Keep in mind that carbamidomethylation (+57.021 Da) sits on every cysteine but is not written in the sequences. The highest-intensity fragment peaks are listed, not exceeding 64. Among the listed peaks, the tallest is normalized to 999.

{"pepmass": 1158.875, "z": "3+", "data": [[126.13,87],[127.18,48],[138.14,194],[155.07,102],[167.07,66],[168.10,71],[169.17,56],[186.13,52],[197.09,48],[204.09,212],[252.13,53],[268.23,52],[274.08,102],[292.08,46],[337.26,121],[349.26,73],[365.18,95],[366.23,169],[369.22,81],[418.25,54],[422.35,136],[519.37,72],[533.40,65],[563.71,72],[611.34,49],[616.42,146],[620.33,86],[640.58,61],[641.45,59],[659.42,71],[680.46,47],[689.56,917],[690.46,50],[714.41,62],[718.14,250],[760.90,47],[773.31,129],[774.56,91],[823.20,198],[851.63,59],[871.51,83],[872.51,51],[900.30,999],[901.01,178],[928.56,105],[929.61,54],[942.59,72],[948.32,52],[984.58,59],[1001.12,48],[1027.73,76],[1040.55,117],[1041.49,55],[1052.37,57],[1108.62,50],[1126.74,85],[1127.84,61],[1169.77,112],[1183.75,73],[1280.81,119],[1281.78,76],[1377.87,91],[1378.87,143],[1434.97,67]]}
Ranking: not identified

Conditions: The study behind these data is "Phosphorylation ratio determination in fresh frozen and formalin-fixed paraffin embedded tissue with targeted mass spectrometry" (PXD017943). Source organism: Homo sapiens. Sample details: material: formalin-fixed paraffin-embedded brain tissue; clinical group: glioblastoma multiforme. The measurements were made on Orbitrap Fusion Lumos. Fragment tolerance: 0.5 m/z.